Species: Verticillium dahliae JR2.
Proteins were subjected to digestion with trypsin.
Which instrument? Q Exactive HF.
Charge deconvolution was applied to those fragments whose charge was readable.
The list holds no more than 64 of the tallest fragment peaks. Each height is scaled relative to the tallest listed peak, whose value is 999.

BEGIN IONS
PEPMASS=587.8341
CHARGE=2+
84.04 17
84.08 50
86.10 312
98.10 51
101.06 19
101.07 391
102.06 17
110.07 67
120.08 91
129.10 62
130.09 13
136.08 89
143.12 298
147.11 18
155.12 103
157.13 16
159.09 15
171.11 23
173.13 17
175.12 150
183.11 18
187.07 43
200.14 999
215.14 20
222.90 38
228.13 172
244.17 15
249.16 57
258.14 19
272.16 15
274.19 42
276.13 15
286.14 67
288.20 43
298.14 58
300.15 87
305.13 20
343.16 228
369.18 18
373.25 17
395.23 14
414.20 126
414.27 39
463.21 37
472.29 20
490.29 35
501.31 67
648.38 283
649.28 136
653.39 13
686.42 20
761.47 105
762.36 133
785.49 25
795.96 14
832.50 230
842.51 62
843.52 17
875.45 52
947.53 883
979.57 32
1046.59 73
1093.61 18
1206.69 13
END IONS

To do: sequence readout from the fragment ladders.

The precursor's neutral mass is 1173.654 Da, given m/z 587.8341 and charge 2+.

y series | from C-terminus | start H2O + H+ (19.018):
y1 175.12: +156.10 = R
y2 274.19: +99.07 = V
y3 373.25: +99.06 = V
y4 501.31: +128.06 = Q
y5 648.38: +147.07 = F
y6 761.47: +113.09 = L/I
y7 832.50: +71.03 = A
y8 947.53: +115.03 = D
y9 1046.59: +99.06 = V
The whole peptide (MH+) lies 128.07 above the last y ion, matching A with the terminal +57.02

b-ion series, N-terminus onward, starting at 1.007 (a proton):
b2 228.13: +227.12 = a gap, perhaps A + R, or L/I + N, or Q + V
b3 343.16: +115.03 = D
b4 414.20: +71.04 = A

We match the spectrum to (cam)-AVDAIFQVVR, calculated mass 1173.651 Da. The steps do not tell L from I, so the letters chosen there are not shown by the ladders.

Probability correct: 0.85
Peak labels: y1 at 175.12; y2 at 274.19; y3 at 373.25; y4 at 501.31; y5 at 648.38; y6 at 761.47; y7 at 832.50; y8 at 947.53; y9 at 1046.59; b2 at 228.13; b3 at 343.16; b4 at 414.20; a1 at 101.07; a2 at 200.14; int DA at 187.07; int FQ at 276.13; int VDA at 286.14; int DAI at 300.15; immonium Q-NH3 at 84.04; immonium L/I at 86.10; immonium F at 120.08